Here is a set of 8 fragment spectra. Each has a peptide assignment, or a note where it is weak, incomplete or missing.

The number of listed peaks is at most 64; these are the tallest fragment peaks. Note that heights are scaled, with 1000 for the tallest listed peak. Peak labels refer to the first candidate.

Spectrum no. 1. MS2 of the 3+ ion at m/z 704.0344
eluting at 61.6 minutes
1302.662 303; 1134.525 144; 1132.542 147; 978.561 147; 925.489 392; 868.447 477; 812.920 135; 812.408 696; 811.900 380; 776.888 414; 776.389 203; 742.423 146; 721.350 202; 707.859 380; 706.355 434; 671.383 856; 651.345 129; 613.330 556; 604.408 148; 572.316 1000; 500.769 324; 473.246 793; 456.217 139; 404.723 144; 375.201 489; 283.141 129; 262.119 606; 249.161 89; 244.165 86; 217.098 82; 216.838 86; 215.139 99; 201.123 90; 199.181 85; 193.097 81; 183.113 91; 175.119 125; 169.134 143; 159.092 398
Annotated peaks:
175.119 → y1
473.246 → y4
572.316 → y5
671.383 → y6
404.723 → y7^2
978.561 → y9
707.859 → y13^2
776.389 → y14^2
811.900 → y15^2
868.447 → y16^2
262.119 → b2
375.201 → b3
1132.542 → b10
1302.662 → b12
456.217 → y4-NH3
812.408 → y15^2+i
Best candidate: FNLLAHLADDLGHVVPNSR plus a sodium ion in place of a proton (+21.982 Da), site not determined [highly likely]

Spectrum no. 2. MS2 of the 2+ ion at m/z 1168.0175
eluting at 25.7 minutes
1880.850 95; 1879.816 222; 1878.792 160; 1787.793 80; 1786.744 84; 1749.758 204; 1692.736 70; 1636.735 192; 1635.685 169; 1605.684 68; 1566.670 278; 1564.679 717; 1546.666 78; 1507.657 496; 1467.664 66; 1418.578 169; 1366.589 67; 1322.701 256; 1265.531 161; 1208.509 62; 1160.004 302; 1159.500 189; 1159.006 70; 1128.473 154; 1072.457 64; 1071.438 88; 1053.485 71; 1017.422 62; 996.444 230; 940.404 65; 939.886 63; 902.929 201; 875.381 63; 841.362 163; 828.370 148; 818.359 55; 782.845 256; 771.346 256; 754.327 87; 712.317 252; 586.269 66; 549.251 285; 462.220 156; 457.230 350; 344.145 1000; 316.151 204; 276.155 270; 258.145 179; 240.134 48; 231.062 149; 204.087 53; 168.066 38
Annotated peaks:
276.155 → y2
462.220 → y4
549.251 → y5
712.317 → y6
841.362 → y7
1071.438 → y9
1265.531 → y10
1366.589 → y11
1564.679 → y13
782.845 → y13^2
1635.685 → y14
818.359 → y14^2
1749.758 → y15
875.381 → y15^2
1878.792 → y16
939.886 → y16^2
996.444 → y17^2
231.062 → b2
344.145 → b3
457.230 → b4
586.269 → b5
771.346 → b7
1786.744 → b15
258.145 → y2-H2O
1546.666 → y13-H2O
754.327 → b7-NH3
1053.485 → b10-NH3
1605.684 → b14-H2O
316.151 → a3
1159.006 → precursor-H2O^2
1159.500 → precursor-NH3^2
1160.004 → precursor-NH3^2+i
Best candidate: DDIIENAPTTH(cam)TEEYSGEEK [less likely] / DDIIENAPTTHTE(cam)EYSGEEK [less likely]
Too few site-determining ions to place the modification firmly.

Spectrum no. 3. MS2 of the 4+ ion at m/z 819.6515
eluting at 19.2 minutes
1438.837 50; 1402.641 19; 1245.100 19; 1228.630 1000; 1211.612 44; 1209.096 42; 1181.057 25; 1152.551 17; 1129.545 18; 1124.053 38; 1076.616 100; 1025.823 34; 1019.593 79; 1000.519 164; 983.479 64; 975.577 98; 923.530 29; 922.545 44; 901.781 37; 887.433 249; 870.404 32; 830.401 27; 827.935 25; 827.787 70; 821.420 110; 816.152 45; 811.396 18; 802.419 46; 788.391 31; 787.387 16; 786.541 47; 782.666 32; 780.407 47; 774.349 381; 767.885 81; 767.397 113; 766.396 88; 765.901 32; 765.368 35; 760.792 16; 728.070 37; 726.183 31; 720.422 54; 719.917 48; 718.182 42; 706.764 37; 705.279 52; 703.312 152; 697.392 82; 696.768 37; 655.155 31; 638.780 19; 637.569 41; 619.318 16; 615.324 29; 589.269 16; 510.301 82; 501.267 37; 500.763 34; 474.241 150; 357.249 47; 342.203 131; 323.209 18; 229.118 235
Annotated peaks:
357.249 → y3
697.392 → y6
922.545 → y8
1019.593 → y9
510.301 → y9^2
1124.053 → y19^2
1245.100 → y21^2
830.401 → y21^3
901.781 → y23^3
1025.823 → y26^3
787.387 → b7
1402.641 → b12
Best candidate: SLENETLNKEEDC(cam)H(cam)SPTSKPPKPDQPLK [less likely] / SLENETLNKEEDC(cam)HSPTSK(cam)PPKPDQPLK [less likely]
Too few site-determining ions to place the modification firmly.

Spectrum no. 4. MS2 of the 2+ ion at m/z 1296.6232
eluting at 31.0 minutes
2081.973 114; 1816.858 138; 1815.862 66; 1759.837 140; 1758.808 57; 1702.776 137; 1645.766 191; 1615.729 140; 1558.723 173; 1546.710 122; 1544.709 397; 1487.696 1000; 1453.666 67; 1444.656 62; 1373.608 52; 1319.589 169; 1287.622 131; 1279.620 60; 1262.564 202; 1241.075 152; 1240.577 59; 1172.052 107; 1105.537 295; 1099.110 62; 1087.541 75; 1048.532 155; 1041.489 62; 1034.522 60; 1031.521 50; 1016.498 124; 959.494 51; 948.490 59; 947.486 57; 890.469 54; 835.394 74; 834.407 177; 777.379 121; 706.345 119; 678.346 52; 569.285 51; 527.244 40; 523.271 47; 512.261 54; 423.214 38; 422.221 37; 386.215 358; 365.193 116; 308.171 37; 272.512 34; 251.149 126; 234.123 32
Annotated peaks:
386.215 → y3
523.271 → y4
1262.564 → y10
1487.696 → y12
1558.723 → y13
1645.766 → y14
1758.808 → y15
251.149 → b2
365.193 → b3
512.261 → b4
706.345 → b5
834.407 → b6
947.486 → b7
1034.522 → b8
1105.537 → b9
1373.608 → y11-NH3
1016.498 → b8-H2O
1087.541 → b9-H2O
678.346 → a5
1287.622 → precursor-H2O^2
948.490 → b7+i
Best candidate: LHNFH(cam)QLSAPQPC(cam)FTFSHPNR [about even] / (cam)-LHNFHQLSAPQPC(cam)FTFSHPNR [less likely]
Too few site-determining ions to place the modification firmly.

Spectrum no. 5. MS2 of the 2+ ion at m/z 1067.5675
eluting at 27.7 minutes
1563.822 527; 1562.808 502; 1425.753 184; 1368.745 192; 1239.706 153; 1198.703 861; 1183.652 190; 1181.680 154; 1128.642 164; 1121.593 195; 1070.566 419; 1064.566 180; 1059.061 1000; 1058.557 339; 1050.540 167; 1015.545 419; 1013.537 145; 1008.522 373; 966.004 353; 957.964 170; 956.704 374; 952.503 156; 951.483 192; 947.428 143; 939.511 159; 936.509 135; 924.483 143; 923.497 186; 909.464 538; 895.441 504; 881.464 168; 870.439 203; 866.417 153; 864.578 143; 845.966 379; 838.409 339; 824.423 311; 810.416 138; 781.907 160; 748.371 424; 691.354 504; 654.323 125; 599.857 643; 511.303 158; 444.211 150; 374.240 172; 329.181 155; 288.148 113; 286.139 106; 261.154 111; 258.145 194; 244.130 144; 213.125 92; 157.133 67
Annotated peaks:
511.303 → y4
870.439 → y8
1070.566 → y10
1183.652 → y11
1425.753 → y13
1562.808 → y14
781.907 → y14^2
845.966 → y15^2
258.145 → b3
329.181 → b4
444.211 → b5
838.409 → b8
951.483 → b9
1064.566 → b10
909.464 → b17^2
966.004 → b18^2
1015.545 → y19-NH3^2
691.354 → b7-H2O
810.416 → a8
923.497 → a9
1058.557 → precursor-H2O^2
1059.061 → precursor-NH3^2
244.130 → int. DK
286.139 → int. VAD
1563.822 → y14+i
Best candidate: SAVADKHELLSLASSNH(cam)LGK [about even] / SAVADKHELLSLASSNHLGK(cam) [less likely]
Too few site-determining ions to place the modification firmly.

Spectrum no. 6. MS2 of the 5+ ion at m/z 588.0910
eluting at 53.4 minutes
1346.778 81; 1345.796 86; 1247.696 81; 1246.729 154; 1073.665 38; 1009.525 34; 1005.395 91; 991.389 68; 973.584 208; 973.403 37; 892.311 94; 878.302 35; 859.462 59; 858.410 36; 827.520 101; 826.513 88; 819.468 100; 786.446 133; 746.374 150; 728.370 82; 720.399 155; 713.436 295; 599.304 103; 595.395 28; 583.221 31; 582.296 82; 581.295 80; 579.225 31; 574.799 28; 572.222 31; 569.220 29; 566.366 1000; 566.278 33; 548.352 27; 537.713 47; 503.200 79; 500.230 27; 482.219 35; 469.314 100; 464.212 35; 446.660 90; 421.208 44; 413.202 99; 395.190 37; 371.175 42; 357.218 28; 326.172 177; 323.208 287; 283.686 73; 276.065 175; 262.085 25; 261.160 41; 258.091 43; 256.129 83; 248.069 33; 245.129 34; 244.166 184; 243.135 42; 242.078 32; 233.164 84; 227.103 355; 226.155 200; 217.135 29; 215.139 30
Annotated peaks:
244.166 → y2
469.314 → y4
566.366 → y5
283.686 → y5^2
713.436 → y6
357.218 → y6^2
826.513 → y7
973.584 → y8
1246.729 → y11
1345.796 → y12
786.446 → y14^2
276.065 → b2
892.311 → b7
446.660 → b7^2
1005.395 → b8
503.200 → b8^2
583.221 → b9^2
226.155 → y2-H2O
248.069 → a2
217.135 → int. FP-CO
227.103 → int. PE
233.164 → int. FI-CO
245.129 → int. FP
258.091 → int. PC(cam)
261.160 → int. FI
262.085 → int. C(cam)T
323.208 → int. PPK
326.172 → int. VPE
371.175 → int. PC(cam)I
413.202 → int. PEVS
421.208 → int. SSVF
599.304 → int. PEVSSV
Best candidate: DC(cam)GC(cam)K(me)PC(cam)IC(cam)TVPEVSSVFIFPPKPK [more likely than not] / D(me)C(cam)GC(cam)KPC(cam)IC(cam)TVPEVSSVFIFPPKPK [less likely]
Too few site-determining ions to place the modification firmly.

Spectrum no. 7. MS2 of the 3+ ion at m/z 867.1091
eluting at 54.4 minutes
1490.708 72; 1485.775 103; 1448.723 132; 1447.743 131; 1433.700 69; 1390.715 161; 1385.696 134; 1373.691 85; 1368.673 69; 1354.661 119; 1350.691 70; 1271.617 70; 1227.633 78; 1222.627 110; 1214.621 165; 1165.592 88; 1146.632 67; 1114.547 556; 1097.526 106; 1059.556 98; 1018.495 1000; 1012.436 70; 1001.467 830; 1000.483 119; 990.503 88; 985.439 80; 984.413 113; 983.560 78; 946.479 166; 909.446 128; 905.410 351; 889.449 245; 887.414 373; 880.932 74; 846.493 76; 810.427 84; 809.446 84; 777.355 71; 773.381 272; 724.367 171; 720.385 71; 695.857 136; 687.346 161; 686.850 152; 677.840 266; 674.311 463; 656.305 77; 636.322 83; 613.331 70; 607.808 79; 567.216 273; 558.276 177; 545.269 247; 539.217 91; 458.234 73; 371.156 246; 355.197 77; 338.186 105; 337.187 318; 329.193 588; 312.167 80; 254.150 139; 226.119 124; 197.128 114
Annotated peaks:
329.193 → y3
458.234 → y4
545.269 → y5
674.311 → y6
773.381 → y7
887.414 → y8
1001.467 → y9
1114.547 → y10
1227.633 → y11
1385.696 → y13
567.216 → b5
777.355 → b7
905.410 → b9
1018.495 → b10
558.276 → b11^2
1214.621 → b12
607.808 → b12^2
1271.617 → b13
636.322 → b13^2
686.850 → b14^2
1485.775 → b15
312.167 → y3-NH3
656.305 → y6-H2O
1368.673 → y13-NH3
1000.483 → b10-H2O
1097.526 → b11-H2O
1354.661 → b14-H2O
677.840 → b14-H2O^2
539.217 → a5
990.503 → a10
197.128 → int. PV
254.150 → int. PVG
355.197 → int. PVGT
371.156 → int. SEPG
687.346 → b14^2+i
Best candidate: EGDAH(cam)PLGALPVGTLINNVESEPGR [about even] / EGD(cam)AHPLGALPVGTLINNVESEPGR [less likely] / E(cam)GDAHPLGALPVGTLINNVESEPGR [less likely] / (cam)-EGDAHPLGALPVGTLINNVESEPGR [less likely]
Too few site-determining ions to place the modification firmly.

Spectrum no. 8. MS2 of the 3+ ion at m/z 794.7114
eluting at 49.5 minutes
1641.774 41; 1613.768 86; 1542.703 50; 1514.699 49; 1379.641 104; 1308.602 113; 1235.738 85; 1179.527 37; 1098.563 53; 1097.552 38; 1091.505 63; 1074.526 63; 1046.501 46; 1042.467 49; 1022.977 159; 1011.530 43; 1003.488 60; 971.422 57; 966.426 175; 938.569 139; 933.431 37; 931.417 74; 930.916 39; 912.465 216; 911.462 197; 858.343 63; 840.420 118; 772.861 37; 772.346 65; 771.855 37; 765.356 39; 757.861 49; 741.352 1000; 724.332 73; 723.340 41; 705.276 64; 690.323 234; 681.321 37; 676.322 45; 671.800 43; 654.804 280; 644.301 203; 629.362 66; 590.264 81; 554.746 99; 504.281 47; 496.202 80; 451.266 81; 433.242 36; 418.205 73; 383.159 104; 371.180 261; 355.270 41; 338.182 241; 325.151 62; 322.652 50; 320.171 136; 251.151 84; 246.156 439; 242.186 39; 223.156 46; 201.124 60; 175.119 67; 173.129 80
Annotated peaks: no assignments
Best candidate: not identified

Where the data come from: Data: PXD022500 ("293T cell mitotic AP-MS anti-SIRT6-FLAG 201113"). Sampled organism(s): Homo sapiens. Sample details: strain: HEK293T; material: cells; treatment: paclitaxel (mitotic arrest); time: mitosis; medium: DMEM with 10% fetal bovine serum; extract: anti-FLAG immunoprecipitation, in-gel digest. The protein sample was treated with trypsin for digestion. Fragment spectra were generated by HCD and measured on Q Exactive HF.